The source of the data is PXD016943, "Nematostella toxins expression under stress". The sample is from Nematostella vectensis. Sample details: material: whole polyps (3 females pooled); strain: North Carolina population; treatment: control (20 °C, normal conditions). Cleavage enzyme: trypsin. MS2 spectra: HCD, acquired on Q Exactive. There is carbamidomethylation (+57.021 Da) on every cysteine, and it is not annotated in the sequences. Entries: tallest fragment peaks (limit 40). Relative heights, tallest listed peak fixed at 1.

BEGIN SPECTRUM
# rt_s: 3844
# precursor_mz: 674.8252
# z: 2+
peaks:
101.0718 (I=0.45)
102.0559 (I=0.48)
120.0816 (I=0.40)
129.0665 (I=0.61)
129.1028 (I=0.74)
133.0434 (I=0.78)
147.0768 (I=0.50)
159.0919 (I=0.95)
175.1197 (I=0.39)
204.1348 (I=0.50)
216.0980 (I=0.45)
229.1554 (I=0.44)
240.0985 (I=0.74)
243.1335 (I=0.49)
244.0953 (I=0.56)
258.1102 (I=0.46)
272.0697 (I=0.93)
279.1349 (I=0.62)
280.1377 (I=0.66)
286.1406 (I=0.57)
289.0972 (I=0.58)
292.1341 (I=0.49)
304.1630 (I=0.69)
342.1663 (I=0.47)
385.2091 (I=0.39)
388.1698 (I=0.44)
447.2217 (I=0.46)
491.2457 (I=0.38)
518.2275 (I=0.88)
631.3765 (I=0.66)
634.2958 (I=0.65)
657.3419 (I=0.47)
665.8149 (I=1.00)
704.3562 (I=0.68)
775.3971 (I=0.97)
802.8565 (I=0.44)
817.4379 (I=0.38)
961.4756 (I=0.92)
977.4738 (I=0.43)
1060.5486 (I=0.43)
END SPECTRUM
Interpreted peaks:
* 101.07 = a1
* 102.06 = immonium E
* 129.10 = y1-H2O
* 133.04 = immonium C(cam)
* 159.09 = immonium W
* 204.13 = y2
* 272.07 = b2-NH3
* 289.10 = b2
* 388.17 = b3
* 447.22 = y4
* 665.81 = precursor-H2O(2+)
* 775.40 = y7
* 961.48 = y8
* 1060.55 = y9
Match: QCVWTNINEGK
Confidence: 99%
Chemical formula: C57H89N17O19S; Cleavages seen: 5 of 10; Source protein: CTHRC1 C-terminal domain-containing protein (NEMVEDRAFT_v1g197953, A7RJB4); Neutral mass: 1347.636 Da; Stretches of unproven order: Q1-C2, T5-I7, N8-E9, G10-K11